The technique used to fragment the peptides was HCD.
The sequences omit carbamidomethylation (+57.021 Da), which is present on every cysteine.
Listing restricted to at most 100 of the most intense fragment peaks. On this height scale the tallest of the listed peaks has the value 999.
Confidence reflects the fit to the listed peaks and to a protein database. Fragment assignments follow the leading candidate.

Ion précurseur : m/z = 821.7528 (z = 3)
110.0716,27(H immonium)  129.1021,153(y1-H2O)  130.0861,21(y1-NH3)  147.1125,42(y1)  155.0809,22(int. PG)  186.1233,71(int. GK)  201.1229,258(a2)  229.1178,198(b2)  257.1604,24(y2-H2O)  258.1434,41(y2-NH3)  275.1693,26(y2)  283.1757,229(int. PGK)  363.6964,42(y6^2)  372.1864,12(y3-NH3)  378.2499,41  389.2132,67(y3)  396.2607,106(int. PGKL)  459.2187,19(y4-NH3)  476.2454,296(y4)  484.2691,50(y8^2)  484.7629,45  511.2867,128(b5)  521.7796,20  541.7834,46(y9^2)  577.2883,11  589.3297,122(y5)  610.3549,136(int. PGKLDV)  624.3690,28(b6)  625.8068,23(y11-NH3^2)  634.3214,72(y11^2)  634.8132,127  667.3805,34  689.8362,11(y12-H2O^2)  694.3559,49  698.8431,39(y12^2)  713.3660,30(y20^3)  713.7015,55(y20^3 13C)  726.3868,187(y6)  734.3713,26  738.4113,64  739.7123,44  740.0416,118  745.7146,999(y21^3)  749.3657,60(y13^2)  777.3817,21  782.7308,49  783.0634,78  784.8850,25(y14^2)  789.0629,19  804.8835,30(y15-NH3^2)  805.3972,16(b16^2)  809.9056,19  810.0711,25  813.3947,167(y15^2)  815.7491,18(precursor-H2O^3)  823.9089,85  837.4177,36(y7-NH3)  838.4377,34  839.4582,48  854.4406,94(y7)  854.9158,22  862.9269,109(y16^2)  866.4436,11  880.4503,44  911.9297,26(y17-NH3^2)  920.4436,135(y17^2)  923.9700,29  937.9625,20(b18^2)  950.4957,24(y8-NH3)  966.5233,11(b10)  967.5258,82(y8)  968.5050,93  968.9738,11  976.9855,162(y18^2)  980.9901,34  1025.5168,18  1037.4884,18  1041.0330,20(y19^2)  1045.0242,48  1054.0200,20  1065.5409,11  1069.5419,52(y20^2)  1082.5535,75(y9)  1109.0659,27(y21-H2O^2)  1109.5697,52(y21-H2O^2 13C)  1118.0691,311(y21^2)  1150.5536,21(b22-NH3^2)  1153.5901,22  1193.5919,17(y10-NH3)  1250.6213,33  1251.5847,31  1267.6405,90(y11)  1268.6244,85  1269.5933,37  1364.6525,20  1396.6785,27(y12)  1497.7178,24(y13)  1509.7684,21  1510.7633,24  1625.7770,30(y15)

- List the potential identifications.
  VEPGKLDVGATEGQDLQHISNQK
Chance of being right: 99%